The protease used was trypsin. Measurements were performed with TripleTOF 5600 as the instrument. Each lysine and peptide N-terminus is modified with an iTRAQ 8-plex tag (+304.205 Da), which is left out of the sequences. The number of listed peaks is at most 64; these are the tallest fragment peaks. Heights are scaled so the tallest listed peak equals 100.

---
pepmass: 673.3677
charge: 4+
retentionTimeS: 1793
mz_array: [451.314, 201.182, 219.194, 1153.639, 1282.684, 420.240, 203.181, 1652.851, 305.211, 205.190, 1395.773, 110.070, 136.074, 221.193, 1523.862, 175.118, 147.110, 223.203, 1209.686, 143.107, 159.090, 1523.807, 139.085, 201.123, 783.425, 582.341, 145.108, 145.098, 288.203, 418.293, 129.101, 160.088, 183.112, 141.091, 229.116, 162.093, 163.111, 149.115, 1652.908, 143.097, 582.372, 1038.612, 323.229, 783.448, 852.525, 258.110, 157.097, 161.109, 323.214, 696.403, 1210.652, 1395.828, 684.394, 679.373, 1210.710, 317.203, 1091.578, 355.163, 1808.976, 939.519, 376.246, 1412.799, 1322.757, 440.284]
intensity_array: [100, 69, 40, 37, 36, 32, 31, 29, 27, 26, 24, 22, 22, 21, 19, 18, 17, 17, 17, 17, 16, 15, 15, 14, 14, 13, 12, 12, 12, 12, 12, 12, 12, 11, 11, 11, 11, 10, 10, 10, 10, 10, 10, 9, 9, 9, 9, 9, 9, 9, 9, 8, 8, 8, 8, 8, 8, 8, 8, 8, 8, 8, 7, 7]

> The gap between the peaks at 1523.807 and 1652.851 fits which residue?
For a gap of 129.044, the match is glutamate (E), with residue mass 129.043.

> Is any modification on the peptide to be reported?
Negative.

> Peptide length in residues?
Peptide length = 15 residues.

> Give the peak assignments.
159.090 (imm. W), 305.211 (intact tag), 420.240 (b1), 451.314 (y1), 679.373 (y3-NH3), 696.403 (y3), 783.425 (y4), 852.525 (b2), 939.519 (y6), 1038.612 (b3), 1153.639 (b4), 1282.684 (b5), 1395.773 (b6), 1523.807 (b7), 1652.851 (b8), 1808.976 (b10)

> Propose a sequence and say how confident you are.
  DKWDELQEVGVSNMK [99%]

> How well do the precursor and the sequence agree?
Referenced to the computed m/z of 673.3701, the error is -3.6 ppm.

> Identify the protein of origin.
Podocalyxin (PODXL, A0ABI7WQR9), residues 450 to 464.